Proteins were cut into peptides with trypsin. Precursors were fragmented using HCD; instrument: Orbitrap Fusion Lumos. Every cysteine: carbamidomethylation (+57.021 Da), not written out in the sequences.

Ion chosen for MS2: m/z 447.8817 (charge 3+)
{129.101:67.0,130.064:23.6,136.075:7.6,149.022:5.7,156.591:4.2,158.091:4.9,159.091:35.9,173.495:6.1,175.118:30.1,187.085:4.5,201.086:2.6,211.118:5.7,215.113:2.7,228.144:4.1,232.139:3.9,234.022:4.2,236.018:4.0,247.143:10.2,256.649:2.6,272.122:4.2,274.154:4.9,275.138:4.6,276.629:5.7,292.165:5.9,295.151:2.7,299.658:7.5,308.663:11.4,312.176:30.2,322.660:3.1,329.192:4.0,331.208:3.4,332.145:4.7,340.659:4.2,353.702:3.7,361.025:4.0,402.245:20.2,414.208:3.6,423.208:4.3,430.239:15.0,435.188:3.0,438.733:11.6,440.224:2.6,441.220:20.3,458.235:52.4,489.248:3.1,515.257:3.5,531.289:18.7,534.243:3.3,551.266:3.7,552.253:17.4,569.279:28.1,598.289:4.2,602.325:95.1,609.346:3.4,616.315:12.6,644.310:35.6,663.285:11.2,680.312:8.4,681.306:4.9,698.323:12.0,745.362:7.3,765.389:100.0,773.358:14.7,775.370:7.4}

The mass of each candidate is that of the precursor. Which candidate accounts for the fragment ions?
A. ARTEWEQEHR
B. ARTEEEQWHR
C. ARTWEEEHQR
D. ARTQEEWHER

(A)

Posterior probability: 0.99
Annotated peaks:
156.59	y2 2+
158.09	y1-NH3
159.09	imm W
175.12	y1
211.12	b2-NH3
228.14	b2
276.63	y4-NH3 2+
295.15	y2-NH3
312.18	y2
322.66	b5 2+
329.19	b3
340.66	y5-H2O 2+
423.21	y3-H2O
430.24	a4
440.22	b4-H2O
441.22	y3
458.24	b4
551.27	y4-H2O
552.25	y4-NH3
569.28	y4
616.32	a5
644.31	b5
680.31	y5-H2O
698.32	y5
745.36	a6
773.36	b6
Apparently also in the isolation window: KYAEAVGR [z=2] - y2 232.14, b2 292.17, y3 331.21, y4 402.25, y5 531.29, y6 602.33, y7 765.39